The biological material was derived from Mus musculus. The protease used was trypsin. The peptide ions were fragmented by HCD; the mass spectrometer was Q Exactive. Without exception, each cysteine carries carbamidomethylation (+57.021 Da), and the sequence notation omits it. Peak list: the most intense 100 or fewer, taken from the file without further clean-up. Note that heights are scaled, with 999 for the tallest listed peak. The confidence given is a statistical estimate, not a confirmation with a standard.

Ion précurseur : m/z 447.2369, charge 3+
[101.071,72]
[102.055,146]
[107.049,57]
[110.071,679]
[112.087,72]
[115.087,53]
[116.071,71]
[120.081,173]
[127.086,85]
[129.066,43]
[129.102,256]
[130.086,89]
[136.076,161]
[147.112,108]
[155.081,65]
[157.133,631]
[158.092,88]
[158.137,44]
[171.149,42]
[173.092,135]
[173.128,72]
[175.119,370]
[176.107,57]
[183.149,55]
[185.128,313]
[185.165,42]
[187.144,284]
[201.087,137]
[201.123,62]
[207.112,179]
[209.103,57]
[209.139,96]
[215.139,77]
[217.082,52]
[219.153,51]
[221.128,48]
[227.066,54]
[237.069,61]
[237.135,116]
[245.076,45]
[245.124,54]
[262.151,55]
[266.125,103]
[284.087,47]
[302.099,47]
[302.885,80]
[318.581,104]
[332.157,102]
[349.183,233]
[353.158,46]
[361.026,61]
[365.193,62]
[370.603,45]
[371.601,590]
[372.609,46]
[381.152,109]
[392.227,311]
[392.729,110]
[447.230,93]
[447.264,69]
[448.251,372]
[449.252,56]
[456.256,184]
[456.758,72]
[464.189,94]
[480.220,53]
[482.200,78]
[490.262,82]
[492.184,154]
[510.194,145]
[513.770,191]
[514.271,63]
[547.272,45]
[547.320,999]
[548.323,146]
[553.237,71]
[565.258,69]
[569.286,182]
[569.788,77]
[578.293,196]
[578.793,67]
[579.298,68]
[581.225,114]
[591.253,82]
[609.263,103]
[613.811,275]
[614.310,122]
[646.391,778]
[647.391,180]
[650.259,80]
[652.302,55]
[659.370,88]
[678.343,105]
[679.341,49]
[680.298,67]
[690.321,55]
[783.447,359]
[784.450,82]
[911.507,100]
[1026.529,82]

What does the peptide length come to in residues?
It contains 13 residues.

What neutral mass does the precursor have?
Computed: 1338.689 Da. Method: (m/z − 1.00728) × 3.

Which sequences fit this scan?
* LAEDGAHVVVSSR	0.99

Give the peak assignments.
  101.071 int GA-CO
  102.055 imm(E)
  110.071 imm(H)
  112.087 imm(R-NH3)
  129.066 int GA
  157.133 a(2)
  158.092 y(1)-NH3
  158.137 a(2) iso1
  173.092 int AE-CO
  175.119 y(1)
  185.128 b(2)
  201.087 int AE
  209.103 int AH
  209.139 int HV-CO
  217.082 int ED-CO
  227.066 int ED-H2O
  237.135 int HV
  245.076 int ED
  245.124 y(2)-NH3
  262.151 y(2)
  266.125 int GAH
  284.087 int EDG-H2O
  302.099 int EDG
  332.157 y(3)-NH3
  349.183 y(3)
  365.193 int GAHV
  381.152 int DGAH
  392.227 y(7)^2+
  392.729 y(7)^2+ iso1
  456.256 y(9)^2+
  456.758 y(9)^2+ iso1
  513.770 y(10)^2+
  514.271 y(10)^2+ iso1
  547.320 y(5)
  548.323 y(5) iso1
  569.286 y(11)-H2O^2+
  569.788 y(11)-H2O^2+ iso1
  578.293 y(11)^2+
  578.793 y(11)^2+ iso1
  579.298 y(11)^2+ iso2
  613.811 y(12)^2+
  614.310 y(12)^2+ iso1
  646.391 y(6)
  647.391 y(6) iso1
  783.447 y(7)
  784.450 y(7) iso1
  911.507 y(9)
  1026.529 y(10)

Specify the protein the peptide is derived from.
Dehydrogenase/reductase SDR family member 4 (Dhrs4, Q99LB2), residues 53 to 65.

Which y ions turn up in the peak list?
y1, y2, y3, y5, y6, y7, y9, y10, y11 and y12.

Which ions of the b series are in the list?
b2.